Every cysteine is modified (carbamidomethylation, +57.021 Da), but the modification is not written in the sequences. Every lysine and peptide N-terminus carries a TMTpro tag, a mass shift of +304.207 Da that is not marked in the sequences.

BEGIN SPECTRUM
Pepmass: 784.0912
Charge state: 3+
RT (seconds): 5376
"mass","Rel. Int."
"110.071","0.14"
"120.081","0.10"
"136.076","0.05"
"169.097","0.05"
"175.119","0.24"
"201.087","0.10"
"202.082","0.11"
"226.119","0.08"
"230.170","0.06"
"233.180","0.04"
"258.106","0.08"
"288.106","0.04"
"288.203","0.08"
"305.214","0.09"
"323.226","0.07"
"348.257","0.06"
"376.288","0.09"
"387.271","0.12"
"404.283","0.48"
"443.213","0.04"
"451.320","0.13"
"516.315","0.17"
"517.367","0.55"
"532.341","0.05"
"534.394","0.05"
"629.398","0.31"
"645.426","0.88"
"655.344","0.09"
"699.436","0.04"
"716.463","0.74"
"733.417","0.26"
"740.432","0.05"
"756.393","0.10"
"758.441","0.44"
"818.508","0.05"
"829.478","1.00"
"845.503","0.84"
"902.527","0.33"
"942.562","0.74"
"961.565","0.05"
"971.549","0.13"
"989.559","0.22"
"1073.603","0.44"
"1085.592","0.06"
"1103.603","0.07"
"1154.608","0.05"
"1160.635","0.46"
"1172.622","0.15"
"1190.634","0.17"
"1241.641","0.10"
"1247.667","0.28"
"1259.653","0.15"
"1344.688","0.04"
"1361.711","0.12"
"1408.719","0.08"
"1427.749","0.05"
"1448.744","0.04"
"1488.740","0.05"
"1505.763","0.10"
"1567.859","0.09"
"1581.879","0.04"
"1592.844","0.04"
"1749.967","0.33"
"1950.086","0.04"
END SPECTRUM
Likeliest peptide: VIQAEGSNSSMLAEIEVLR (confident, 99%)
Modifications: only the fixed ones
Elemental formula: C94[13C]7H173N25[15N]2O34S
Monoisotopic mass: 2349.2535 Da
Precursor error: -0.7 ppm
Cleavages seen: 18 of 18
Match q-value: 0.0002
Taxon: Rattus norvegicus
Observed mass: 2349.252 Da
Interpreted peaks:
ion	m/z
y1	175.119
internal-AE	201.087
internal-SN	202.082
y2	288.203
whole tag	305.214
a1	376.288
y3	387.271
b1	404.283
internal-AEIE	443.213
y4	516.315
b2	517.367
y5	629.398
b3	645.426
b4-NH3	699.436
b4	716.463
y6-H2O	740.432
y6	758.441
y7	829.478
b5	845.503
b6	902.527
y8	942.562
a7	961.565
b7-H2O	971.549
b7	989.559
y9	1073.603
b8-H2O	1085.592
b8	1103.603
y10	1160.635
b9-H2O	1172.622
b9	1190.634
y11	1247.667
b10-H2O	1259.653
y12-NH3	1344.688
y12	1361.711
b11	1408.719
y13	1448.744
y14-NH3	1488.740
y14	1505.763

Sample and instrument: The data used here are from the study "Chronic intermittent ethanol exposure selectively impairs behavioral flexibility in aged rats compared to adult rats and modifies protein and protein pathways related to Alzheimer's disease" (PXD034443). Sample species: Rattus norvegicus. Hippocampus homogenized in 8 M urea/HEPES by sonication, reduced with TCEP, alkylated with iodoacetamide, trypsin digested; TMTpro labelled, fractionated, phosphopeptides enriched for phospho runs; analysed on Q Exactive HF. Sample details: material: hippocampus; time: aged (70 weeks old at start); tmt mix: ethanol gavage and water gavage rats; fraction: 22. Protease used: trypsin. Spectrometer: Q Exactive HF.